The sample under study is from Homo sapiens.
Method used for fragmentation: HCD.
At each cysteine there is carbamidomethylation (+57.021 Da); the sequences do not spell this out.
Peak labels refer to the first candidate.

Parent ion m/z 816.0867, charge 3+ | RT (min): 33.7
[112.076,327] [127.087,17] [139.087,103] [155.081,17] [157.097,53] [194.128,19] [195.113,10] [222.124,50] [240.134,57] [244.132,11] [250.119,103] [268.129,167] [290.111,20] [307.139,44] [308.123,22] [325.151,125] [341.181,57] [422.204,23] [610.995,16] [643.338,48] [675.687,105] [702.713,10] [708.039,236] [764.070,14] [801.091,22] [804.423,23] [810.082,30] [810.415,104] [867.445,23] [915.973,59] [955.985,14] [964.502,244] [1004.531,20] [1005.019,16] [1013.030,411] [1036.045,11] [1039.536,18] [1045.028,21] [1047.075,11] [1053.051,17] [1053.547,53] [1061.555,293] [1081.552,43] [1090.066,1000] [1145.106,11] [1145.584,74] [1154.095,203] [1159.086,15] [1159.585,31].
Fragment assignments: y2 +PQ 244.13; y3 +P 341.18; y9 1004.53; y16 2+ 867.45; y17 2+ +P 915.97; y18 2+ +P 964.50; y19 2+ +P 1013.03; y20 2+ +P 1061.56; y20 3+ 708.04; y21 2+ +G 1090.07; y22 2+ +Q 1154.10; b2 +(+42.01)-PQ 268.13; b3 +G 325.15; b4 +P 422.20; b8 810.42; b20 2+ 1053.55; y18-NH3 2+ 955.99; y20-NH3 2+ 1053.05; y21-NH3 2+ 1081.55; y22-NH3 2+ 1145.58; b2-H2O 250.12; b3-H2O 307.14; b3-NH3 308.12; b20-NH3 2+ 1045.03; a1 112.08; a2 240.13; p-H2O 3+ 810.08; int. GP-CO 127.09; int. GP 155.08; int. PP 195.11
Sequences that fit:
* (+42.01)-PQGPPPPPQGGRPHRPPQGQPPQ, probability 99%
Mods: acetylation on the N-terminus
Monoisotopic mass: 2445.2414 Da
Bonds covered: 11 of 22
Protein: Basic salivary proline-rich protein 3 (PRB3, Q04118)
Precursor neutral mass: 2445.238 Da
Residues whose order the peaks leave open: Q9-H14, R15-Q20, P22-Q23